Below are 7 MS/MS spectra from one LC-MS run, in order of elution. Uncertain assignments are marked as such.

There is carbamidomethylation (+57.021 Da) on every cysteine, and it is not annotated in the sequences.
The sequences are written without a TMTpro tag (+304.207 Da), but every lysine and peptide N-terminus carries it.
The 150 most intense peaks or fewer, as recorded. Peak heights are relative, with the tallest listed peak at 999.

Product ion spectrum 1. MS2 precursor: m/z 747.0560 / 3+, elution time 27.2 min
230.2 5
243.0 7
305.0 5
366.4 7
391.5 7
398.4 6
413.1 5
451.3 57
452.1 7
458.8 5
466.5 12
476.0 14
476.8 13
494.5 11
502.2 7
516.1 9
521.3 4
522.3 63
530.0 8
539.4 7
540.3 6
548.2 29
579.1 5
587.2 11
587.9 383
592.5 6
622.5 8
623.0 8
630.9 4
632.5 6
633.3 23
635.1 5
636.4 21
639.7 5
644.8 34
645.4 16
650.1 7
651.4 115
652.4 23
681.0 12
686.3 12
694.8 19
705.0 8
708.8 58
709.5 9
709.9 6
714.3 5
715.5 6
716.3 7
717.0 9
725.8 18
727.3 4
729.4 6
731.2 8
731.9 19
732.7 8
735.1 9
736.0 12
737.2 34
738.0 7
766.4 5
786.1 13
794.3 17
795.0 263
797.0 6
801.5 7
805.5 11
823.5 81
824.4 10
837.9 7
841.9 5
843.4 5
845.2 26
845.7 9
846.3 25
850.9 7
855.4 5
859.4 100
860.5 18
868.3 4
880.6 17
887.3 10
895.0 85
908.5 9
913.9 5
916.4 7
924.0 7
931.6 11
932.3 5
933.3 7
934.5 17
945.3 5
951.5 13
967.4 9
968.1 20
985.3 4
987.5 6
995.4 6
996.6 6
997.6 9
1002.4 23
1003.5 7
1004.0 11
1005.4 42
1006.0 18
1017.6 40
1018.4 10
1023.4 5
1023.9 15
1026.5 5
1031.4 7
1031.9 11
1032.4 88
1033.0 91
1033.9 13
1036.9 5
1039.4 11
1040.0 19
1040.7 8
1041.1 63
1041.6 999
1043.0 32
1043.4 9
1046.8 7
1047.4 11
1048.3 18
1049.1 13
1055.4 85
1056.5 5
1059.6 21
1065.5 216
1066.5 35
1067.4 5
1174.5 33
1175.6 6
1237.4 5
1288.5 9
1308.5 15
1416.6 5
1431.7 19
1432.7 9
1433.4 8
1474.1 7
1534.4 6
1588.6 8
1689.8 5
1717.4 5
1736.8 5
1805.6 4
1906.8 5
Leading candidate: SRPSQAAGDNQGDEAK
Probability: 0.99
Mods: only the fixed ones; Molecular formula: C79[13C]14H153N25[15N]4O34
Peak labels:
451.3	y(1)
522.3	y(2)
651.4	y(3)
823.5	y(5)
1065.5	y(7)
548.2	b(2)
1002.4	b(7)
1059.6	b(8)
1174.5	b(9)
587.9	b(9)(2+)
644.8	b(10)(2+)
708.8	b(11)(2+)
737.2	b(12)(2+)
795.0	b(13)(2+)
859.4	b(14)(2+)
895.0	b(15)(2+)
633.3	y(3)-H2O
1041.6	b(8)-H2O
652.4	y(3) isotope
824.4	y(5) isotope
1003.5	b(7) isotope
1066.5	y(7) isotope
1175.6	b(9) isotope

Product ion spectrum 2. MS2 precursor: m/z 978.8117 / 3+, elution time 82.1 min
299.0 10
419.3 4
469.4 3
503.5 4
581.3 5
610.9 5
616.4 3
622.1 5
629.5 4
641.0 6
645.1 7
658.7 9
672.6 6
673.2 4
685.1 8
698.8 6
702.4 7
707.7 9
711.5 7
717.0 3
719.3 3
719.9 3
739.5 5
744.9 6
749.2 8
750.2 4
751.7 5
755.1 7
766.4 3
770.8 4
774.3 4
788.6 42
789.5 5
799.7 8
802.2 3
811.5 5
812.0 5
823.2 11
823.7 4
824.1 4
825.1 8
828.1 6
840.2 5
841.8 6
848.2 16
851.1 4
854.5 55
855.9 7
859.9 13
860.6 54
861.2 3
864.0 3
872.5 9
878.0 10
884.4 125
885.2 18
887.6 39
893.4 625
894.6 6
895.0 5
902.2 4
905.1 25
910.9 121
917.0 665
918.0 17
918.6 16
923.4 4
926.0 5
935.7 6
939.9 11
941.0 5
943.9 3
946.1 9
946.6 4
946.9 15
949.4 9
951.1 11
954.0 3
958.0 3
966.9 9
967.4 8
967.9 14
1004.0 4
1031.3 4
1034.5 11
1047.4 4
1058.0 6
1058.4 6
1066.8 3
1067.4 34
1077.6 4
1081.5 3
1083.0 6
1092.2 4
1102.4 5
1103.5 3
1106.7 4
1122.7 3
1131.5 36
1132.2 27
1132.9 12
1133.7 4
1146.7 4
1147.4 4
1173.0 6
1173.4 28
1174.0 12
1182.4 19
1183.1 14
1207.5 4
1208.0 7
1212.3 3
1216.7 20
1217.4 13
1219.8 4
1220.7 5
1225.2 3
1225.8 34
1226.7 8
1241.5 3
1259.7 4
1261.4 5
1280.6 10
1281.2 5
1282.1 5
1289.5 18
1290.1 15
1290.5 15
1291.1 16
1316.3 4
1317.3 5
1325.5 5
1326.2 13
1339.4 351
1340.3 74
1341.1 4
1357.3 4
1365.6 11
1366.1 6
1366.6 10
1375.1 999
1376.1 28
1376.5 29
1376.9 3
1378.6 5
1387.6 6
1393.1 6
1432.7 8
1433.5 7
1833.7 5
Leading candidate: NPLGDDDASATAS[+79.9663]KTETSQVAPA
Probability: 0.30
Close rivals: NPLGDDDAS[+79.9663]ATASKTETSQVAPA 0.20; NPLGDDDASAT[+79.9663]ASKTETSQVAPA 0.10; NPLGDDDASATASKT[+79.9663]ETSQVAPA 0.10; anything else 0.30
The peaks do not settle the modification site.
Peak labels under the best match:
917.0	y(15)(2+)
1131.5	b(16)(2+)
1225.8	b(18)(2+)
1339.4	b(20)(2+)
1375.1	b(21)(2+)
1216.7	b(18)-H2O(2+)
884.4	b(21)-H3PO4(3+)

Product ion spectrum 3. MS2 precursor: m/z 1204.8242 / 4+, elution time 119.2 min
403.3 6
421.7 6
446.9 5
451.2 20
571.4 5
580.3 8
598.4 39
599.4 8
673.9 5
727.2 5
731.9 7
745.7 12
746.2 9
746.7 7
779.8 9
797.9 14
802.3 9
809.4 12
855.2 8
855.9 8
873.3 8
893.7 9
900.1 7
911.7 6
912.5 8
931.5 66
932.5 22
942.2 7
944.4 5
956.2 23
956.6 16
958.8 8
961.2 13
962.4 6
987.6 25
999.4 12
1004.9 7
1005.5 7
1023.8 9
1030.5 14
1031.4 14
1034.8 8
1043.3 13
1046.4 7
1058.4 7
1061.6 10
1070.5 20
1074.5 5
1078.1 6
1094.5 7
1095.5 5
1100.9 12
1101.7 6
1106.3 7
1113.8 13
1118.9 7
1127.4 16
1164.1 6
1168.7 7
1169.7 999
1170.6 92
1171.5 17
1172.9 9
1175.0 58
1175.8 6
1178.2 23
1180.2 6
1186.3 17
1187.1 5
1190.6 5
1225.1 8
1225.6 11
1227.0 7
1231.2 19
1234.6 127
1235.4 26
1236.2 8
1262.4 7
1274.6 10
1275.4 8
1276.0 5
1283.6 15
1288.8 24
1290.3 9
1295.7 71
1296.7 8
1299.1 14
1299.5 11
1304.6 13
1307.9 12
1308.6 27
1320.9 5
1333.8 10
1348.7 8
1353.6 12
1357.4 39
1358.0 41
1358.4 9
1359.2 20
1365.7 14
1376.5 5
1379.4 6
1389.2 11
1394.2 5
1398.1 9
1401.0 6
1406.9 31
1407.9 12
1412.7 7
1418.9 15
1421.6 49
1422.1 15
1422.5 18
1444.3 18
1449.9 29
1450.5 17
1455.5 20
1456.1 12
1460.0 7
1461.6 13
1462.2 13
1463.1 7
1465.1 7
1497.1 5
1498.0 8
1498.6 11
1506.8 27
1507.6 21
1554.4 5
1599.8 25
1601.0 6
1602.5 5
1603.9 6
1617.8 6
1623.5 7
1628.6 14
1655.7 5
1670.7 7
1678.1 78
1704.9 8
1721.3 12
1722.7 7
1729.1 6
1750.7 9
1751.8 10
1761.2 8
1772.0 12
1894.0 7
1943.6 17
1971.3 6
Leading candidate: DYGPRPDADSESDNSDNNTIFVQGLGEGVSTDQVGEFFK via the M+1 peak
Probability: 0.90
Mods: only the fixed ones; Molecular formula: C195[13C]14H314N50[15N]4O76
Peak labels:
451.2	y(1)
598.4	y(2)
931.5	y(5)
987.6	y(16)(2+)
1175.0	y(19)(2+)
956.2	b(15)(2+)
1178.2	b(19)(2+)
1234.6	b(20)(2+)
1308.6	b(21)(2+)
1358.0	b(22)(2+)
1421.6	b(23)(2+)
1449.9	b(24)(2+)
1506.8	b(25)(2+)
1678.1	b(29)(2+)
599.4	y(2) isotope
932.5	y(5) isotope

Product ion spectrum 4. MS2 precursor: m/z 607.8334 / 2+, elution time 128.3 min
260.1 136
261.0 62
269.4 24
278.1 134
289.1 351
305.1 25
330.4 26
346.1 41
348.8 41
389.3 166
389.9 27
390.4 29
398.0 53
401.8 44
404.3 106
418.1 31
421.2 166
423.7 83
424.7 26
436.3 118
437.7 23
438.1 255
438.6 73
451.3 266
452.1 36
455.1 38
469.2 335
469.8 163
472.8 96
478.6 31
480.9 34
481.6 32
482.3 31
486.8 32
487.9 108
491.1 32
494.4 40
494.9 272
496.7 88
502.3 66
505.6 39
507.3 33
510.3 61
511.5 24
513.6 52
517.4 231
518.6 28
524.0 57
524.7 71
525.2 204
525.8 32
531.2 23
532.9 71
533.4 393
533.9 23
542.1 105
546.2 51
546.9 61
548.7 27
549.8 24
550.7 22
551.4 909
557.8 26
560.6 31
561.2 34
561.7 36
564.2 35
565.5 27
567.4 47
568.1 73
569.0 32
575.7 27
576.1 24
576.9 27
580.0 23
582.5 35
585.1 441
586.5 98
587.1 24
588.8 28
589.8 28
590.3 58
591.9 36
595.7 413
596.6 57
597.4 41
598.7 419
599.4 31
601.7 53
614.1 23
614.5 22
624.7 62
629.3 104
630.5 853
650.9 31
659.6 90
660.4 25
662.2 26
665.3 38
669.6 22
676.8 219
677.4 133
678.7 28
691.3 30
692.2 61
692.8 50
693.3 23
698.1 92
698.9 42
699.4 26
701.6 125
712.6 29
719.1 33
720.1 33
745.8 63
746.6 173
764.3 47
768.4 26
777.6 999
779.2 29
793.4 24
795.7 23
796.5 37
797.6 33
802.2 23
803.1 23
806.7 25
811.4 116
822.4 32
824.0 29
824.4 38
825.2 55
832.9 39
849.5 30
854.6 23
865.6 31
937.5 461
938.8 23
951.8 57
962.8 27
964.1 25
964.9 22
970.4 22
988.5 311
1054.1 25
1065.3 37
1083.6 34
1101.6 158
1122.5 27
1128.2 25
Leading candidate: VLLFCQM
Probability: 0.99
Mods: only the fixed ones; Molecular formula: C49[13C]7H92N10[15N]2O13S2
Peak labels:
278.1	y(2)
438.1	y(3)
585.1	y(4)
698.1	y(5)
811.4	y(6)
404.3	b(1)
517.4	b(2)
630.5	b(3)
777.6	b(4)
937.5	b(5)
260.1	y(2)-H2O
421.2	y(3)-NH3
598.7	parent-H2O(2+)
518.6	b(2) isotope

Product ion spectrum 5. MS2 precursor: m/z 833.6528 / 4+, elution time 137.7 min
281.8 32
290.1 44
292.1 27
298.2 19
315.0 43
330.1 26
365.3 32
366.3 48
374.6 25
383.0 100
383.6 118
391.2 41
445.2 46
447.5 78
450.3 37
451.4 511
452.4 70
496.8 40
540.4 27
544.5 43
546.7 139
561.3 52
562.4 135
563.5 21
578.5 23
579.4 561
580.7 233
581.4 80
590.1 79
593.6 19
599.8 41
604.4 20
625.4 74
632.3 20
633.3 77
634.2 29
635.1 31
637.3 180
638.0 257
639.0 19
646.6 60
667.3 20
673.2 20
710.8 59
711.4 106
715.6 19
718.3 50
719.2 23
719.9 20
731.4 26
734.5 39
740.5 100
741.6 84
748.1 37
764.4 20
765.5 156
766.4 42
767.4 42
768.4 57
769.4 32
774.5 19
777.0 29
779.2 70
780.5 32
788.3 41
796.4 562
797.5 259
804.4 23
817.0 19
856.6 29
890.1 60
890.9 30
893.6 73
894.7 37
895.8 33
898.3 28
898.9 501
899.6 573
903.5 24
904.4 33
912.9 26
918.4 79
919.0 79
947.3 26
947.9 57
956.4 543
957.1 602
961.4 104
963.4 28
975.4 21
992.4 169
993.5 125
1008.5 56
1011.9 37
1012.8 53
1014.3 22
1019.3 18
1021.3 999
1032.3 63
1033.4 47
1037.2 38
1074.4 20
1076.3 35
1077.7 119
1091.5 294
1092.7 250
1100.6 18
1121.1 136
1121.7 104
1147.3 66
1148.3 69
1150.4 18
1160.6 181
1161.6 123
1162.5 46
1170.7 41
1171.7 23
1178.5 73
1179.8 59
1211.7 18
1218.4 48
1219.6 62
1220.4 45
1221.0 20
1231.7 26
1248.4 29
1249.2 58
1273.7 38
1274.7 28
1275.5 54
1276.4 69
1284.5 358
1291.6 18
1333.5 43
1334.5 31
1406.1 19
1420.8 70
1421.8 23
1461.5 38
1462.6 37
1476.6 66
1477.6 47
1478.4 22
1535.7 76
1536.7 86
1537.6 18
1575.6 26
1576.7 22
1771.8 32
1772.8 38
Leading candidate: unknown

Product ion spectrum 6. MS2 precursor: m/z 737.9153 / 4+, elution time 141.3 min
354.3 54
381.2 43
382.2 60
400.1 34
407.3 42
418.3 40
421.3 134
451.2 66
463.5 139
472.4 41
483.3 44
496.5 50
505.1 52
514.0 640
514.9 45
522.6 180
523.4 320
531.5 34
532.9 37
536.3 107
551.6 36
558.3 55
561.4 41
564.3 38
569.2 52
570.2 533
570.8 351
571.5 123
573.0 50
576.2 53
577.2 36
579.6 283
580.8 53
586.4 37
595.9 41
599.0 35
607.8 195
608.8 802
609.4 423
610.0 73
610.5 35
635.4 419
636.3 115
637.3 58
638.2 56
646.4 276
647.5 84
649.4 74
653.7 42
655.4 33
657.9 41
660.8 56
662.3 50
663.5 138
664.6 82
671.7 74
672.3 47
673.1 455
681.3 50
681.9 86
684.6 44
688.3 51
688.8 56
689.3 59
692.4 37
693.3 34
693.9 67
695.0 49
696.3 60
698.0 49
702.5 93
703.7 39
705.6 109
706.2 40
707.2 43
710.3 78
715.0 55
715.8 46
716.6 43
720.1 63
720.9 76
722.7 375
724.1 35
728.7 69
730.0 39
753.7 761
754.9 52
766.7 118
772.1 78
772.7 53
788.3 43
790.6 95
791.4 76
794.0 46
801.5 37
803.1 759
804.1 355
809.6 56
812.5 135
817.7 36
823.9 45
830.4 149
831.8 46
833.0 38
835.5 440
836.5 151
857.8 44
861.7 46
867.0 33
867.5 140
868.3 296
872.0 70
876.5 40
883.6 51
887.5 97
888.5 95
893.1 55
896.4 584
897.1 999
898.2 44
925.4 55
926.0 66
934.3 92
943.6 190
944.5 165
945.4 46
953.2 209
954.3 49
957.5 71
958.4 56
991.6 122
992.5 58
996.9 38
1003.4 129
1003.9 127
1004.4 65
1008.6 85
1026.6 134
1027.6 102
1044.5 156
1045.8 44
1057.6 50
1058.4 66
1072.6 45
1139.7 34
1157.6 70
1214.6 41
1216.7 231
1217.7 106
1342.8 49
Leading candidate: LLDPSITLGQYVQPQGVTVVDFVR
Probability: 0.99
Mods: only the fixed ones; Molecular formula: C129[13C]7H219N31[15N]2O39
Peak labels:
421.3	y(3)
536.3	y(4)
635.4	y(5)
835.5	y(7)
991.6	y(9)
1216.7	y(11)
608.8	y(11)(2+)
673.1	y(12)(2+)
722.7	y(13)(2+)
868.3	y(15)(2+)
896.4	y(16)(2+)
953.2	y(17)(2+)
1003.4	y(18)(2+)
418.3	b(1)
646.4	b(3)
830.4	b(5)
943.6	b(6)
1044.5	b(7)
1342.8	b(10)
803.1	b(12)(2+)
887.5	y(16)-H2O(2+)
812.5	b(5)-H2O
1026.6	b(7)-H2O
1139.7	b(8)-H2O
636.3	y(5) isotope
647.5	b(3) isotope
836.5	y(7) isotope
992.5	y(9) isotope
1027.6	b(7)-H2O isotope
1217.7	y(11) isotope

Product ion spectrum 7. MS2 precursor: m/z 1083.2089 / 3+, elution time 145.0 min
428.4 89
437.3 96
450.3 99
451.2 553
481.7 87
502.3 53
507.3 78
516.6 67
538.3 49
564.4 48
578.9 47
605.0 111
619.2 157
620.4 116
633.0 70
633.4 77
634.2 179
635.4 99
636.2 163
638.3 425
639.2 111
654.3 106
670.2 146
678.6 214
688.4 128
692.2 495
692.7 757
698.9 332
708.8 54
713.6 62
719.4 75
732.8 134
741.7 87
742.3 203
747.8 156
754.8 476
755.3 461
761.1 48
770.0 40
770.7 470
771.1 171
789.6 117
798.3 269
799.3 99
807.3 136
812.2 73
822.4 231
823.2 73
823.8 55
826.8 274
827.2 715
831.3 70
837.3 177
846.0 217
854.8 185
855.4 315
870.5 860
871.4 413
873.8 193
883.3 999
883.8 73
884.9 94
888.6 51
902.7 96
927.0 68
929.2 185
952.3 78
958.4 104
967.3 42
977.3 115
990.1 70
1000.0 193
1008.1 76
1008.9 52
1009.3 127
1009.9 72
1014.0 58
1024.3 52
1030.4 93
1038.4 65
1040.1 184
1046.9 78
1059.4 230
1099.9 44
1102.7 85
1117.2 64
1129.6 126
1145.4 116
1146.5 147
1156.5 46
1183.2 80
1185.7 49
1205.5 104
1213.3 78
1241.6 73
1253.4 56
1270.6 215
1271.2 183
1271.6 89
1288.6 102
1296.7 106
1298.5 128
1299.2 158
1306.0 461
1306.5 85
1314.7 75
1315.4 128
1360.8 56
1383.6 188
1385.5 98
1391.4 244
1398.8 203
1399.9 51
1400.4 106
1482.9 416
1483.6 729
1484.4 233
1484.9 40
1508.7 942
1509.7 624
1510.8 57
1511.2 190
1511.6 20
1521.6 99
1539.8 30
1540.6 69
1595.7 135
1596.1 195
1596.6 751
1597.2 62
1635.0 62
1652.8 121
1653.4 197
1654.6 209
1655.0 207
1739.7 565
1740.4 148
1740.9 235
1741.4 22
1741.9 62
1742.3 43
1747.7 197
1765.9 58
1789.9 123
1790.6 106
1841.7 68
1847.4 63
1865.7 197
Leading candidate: MAMPSWFDIVGLSPDSQEDESGIK
Probability: 0.99
Mods: only the fixed ones; Molecular formula: C131[13C]14H225N29[15N]4O46S2
Peak labels:
451.2	y(1)
564.4	y(2)
837.3	y(5)
1296.7	y(9)
1508.7	y(11)
754.8	y(11)(2+)
1595.7	y(12)
798.3	y(12)(2+)
855.4	y(13)(2+)
1765.9	y(14)
883.3	y(14)(2+)
1306.0	y(21)(2+)
507.3	b(2)
638.3	b(3)
822.4	b(5)
1383.6	b(9)
1482.9	b(10)
1539.8	b(11)
1652.8	b(12)
827.2	b(12)(2+)
1739.7	b(13)
870.5	b(13)(2+)
1521.6	b(11)-H2O
1270.6	b(8) or b(20)(2+)
639.2	b(3) isotope
1509.7	y(11) isotope

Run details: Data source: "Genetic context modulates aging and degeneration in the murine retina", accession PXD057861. The sample analysed here came from Mus musculus. The proteins underwent trypsin digestion. The mass spectrometer used was Orbitrap Eclipse, with CID as the fragmentation method. Low-resolution MS/MS; allow 0.5 m/z on fragment masses.